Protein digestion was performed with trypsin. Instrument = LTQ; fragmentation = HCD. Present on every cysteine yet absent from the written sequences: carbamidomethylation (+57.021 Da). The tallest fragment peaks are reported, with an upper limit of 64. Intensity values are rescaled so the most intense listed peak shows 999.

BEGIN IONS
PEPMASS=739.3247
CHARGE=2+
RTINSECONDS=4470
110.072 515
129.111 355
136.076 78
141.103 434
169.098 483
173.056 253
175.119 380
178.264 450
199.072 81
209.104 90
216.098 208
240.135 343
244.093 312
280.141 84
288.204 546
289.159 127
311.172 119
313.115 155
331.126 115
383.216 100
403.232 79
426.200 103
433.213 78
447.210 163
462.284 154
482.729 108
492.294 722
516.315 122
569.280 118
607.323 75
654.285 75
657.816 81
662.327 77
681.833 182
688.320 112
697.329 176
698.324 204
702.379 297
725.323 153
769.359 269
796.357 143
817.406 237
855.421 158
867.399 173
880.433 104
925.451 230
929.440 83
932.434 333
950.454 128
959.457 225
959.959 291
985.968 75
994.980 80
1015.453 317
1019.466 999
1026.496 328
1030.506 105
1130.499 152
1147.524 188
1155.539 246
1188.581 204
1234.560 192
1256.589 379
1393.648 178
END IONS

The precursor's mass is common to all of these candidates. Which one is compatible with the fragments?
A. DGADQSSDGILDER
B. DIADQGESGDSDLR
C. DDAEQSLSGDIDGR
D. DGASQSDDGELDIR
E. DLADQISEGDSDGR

Option D.

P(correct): 99%
What each peak is: y9 at 1019.466, y2 at 288.204, y1 at 175.119, y8 at 932.434, b3 at 244.093, y6 at 702.379, b2 at 173.056, y7 at 817.406, a3 at 216.098, y11 at 1234.560, y10 at 1147.524, b4-H2O at 313.115, y10-NH3 at 1130.499, y4 at 516.315, b4 at 331.126, y3 at 403.232